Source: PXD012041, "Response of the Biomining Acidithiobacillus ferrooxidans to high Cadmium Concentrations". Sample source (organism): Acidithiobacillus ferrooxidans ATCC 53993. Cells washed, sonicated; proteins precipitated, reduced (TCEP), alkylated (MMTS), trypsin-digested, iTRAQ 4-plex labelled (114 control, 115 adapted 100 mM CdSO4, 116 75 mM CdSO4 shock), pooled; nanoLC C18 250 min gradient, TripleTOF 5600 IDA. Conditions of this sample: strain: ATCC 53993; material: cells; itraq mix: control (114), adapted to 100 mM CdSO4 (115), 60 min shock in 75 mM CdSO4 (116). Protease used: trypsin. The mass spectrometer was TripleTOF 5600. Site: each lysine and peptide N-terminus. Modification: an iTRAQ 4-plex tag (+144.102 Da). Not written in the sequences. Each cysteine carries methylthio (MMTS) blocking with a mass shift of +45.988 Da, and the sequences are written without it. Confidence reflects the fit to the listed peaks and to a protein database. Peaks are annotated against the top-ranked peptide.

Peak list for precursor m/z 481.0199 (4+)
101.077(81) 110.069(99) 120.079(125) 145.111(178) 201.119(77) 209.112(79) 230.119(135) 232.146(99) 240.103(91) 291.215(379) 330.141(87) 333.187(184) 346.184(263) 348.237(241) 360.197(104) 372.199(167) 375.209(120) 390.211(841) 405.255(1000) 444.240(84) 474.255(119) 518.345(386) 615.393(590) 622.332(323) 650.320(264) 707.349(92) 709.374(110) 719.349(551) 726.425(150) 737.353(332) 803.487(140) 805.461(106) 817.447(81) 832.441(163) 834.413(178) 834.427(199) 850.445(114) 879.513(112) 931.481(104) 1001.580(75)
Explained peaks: 145.11 is cleaved tag, 291.22 is y1, 333.19 is b2, 348.24 is y2, 372.20 is b3-H2O, 390.21 is b3, 405.26 is y3, 518.35 is y4, 615.39 is y5, 622.33 is a5, 650.32 is b5, 719.35 is b6-H2O, 726.43 is y6-NH3, 737.35 is b6, 832.44 is b7-H2O, 850.45 is b7
First choice: STGPYSLVTQQPLGGK - 99%
Modified residues: only the fixed ones
Elemental formula: C80[13C]6H141N21[15N]2O26
Calculated mass: 1920.0560 Da
Precursor error: -2.9 ppm
Matched intensity: 68%
Bond coverage: 10 of 15
Source protein: DNA-directed RNA polymerase subunit beta (rpoB, B5ELX2)
Taxon: Acidithiobacillus ferrooxidans